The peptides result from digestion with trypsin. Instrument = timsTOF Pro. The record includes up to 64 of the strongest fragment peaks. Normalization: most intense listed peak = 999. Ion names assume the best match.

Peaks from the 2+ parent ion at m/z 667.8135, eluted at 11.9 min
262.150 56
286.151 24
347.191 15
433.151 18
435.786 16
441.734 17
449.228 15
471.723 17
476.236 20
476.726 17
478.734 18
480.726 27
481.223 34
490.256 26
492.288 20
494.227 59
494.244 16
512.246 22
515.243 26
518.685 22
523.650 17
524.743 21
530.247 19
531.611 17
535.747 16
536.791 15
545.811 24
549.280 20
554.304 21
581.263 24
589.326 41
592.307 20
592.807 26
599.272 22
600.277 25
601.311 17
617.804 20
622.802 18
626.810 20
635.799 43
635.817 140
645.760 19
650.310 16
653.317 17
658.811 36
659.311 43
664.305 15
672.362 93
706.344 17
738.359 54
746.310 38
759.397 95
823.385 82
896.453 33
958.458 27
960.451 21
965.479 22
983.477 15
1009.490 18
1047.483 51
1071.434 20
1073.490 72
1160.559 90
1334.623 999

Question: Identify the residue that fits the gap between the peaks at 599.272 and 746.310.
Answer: The spacing comes out at 147.038. That corresponds to methionine (M) with oxidation, residue mass 147.035.

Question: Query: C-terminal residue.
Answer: The residue is arginine (R).

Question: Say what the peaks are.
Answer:
  262.150 y2 +SR
  490.256 y4 +ID
  589.326 y5 +V
  823.385 y7 +SM[Oxidation]
  960.451 y8 +H
  480.726 y8^2+
  1047.483 y9 +S
  1160.559 y10 +L
  512.246 b5
  599.272 b6 +S
  746.310 b7 +M[Oxidation]
  958.458 b9 +VI
  1073.490 b10 +D
  672.362 y6-CH4SO
  759.397 y7-CH4SO
  896.453 y8-CH4SO
  471.723 y8-H2O^2+
  983.477 y9-CH4SO
  515.243 y9-H2O^2+
  494.227 b5-H2O
  581.263 b6-H2O
  1009.490 b10-CH4SO
  635.817 parent-CH4SO^2+
  658.811 parent-H2O^2+
  659.311 parent-NH3^2+
  1334.623 parent

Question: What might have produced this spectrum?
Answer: {"SSLSHSM[Oxidation]VIDSR": "99%"}

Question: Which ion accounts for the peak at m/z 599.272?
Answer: Peak m/z 599.272 -> b6: the first 6 residues (SSLSHS), charge 1+.

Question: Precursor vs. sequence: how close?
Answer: Error in ppm: -12.9 (calculated m/z 667.8221).

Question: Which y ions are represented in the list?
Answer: y2, y4, y5, y7, y8, y9 and y10.